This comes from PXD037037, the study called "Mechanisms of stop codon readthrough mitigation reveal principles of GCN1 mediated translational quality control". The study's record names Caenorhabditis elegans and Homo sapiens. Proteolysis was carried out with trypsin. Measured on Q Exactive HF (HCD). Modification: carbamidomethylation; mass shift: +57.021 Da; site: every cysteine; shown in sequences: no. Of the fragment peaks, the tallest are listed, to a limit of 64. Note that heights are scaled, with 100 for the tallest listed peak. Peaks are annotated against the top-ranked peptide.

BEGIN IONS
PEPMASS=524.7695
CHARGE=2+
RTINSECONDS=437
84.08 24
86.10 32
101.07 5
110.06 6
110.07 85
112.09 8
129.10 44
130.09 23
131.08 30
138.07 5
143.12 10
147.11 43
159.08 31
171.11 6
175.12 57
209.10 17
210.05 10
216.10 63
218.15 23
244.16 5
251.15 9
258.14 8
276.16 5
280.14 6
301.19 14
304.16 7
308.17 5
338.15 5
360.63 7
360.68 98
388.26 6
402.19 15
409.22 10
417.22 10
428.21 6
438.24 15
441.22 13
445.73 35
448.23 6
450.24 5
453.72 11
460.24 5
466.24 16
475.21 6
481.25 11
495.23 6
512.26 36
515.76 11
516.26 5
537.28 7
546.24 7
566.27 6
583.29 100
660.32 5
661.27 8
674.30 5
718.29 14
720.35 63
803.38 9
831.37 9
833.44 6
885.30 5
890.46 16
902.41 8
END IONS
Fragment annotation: y1 +R 175.12, y2 +E 304.16, y3 +H 441.22, y4 +A 512.26, y5 +A 583.29, y6 +H 720.35, y6(2+) 360.68, y7 +L 833.44, y7(2+) 417.22, y8 +G 890.46, y8(2+) 445.73, y9(2+) +A 481.25, b2 +SA 159.08, b3 +G 216.10, b5 +LH 466.24, b6 +A 537.28, y4-17 495.23, y5-17 566.27, b5-18 448.23, a2 131.08, a5 438.24, parent-18(2+) 515.76, parent-17(2+) 516.26, int(GL-28) 143.12, int(GL) 171.11, int(HA) 209.10, int(LH) 251.15, int(HAA) 280.14, int(GLH) 308.17, int(AHE) 338.15, imm. L/I 86.10, imm. H 110.07, imm. R-17 112.09
Best candidate: SAGLHAAHER, probability 99%
Modified residues: none
Calculated monoisotopic mass: 1047.5210 Da
Precursor mass error: +3.3 ppm
Matched intensity: 70%
Bond coverage: 9 of 9
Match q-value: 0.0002
Protein match: Protein containing ALS2cr12 (ALS2CR12) signature (ddn-1, Q95Q93)
Protein positions: 31-40